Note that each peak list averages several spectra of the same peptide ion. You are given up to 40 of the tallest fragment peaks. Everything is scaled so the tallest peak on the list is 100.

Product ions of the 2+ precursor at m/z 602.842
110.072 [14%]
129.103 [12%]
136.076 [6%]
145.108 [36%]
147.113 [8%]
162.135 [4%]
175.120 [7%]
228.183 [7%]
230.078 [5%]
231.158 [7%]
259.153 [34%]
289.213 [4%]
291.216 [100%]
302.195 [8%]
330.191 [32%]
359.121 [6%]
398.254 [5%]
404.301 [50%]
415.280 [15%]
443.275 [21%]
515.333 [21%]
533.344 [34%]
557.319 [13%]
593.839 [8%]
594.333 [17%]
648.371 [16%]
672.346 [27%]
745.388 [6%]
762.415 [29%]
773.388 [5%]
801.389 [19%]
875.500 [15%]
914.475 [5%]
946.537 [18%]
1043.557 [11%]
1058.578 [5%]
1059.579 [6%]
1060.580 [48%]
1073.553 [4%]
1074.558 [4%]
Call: [+144.1021]-NALNDEIK[+144.1021]
Confidence in the match: very high, 99%
Runners-up: none
Explained intensity: 79%
From protein: Merozoite surface protein 1 (MSP1, Q8I0U8)
Location: 1038-1045
Residues whose order the peaks leave open: none
Identified fragments: 145.108 = whole tag; 230.078 = int ND; 231.158 = a1; 259.153 = b1; 291.216 = y1; 302.195 = a2; 330.191 = b2; 359.121 = int NDE; 404.301 = y2; 415.280 = a3; 443.275 = b3; 515.333 = y3-H2O; 533.344 = y3; 557.319 = b4; 593.839 = p-H2O^2; 594.333 = p-NH3^2; 648.371 = y4; 672.346 = b5; 745.388 = y5-NH3; 762.415 = y5; 773.388 = a6; 801.389 = b6; 875.500 = y6; 914.475 = b7; 946.537 = y7

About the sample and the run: Organism of origin: Plasmodium falciparum. The spectra were recorded with HCD fragmentation.